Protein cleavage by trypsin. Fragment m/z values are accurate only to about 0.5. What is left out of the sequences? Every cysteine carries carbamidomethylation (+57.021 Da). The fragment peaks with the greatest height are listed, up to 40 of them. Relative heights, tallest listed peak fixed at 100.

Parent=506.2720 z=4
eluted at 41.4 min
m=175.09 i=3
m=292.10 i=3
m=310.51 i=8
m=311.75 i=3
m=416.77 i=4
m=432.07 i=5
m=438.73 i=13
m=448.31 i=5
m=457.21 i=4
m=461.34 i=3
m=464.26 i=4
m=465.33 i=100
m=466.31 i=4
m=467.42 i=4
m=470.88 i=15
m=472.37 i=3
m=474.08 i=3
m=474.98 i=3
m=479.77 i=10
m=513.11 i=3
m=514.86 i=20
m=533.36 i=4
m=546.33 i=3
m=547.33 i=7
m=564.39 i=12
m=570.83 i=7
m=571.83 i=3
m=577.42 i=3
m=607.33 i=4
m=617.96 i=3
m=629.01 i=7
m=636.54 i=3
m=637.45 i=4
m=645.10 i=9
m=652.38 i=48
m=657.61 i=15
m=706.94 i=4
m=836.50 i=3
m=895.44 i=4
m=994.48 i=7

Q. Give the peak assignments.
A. y8++ 465.33 | y9++ 514.86 | y10++ 564.39 | y8+++ or b5-H2O++ 310.51 | b9++ 547.33 | b8 994.48 | y11++ 629.01 | b7++ 448.31 | y4-H2O 464.26 | b5 637.45 | y7++ 416.77 | b7 895.44 | y1 175.09 | b2 292.10

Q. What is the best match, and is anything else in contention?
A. YKSEEEEVVPPRPPLPR (99%)

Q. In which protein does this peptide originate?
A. Pleckstrin homology domain containing, family A member 5 (Plekha5, E9Q6H8, Mus musculus), residues 900 to 916 (not unique: other genes encoding it, 1).

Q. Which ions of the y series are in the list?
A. y1, y7, y8, y9, y10 and y11.

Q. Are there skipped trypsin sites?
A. Missed after K2; count 1.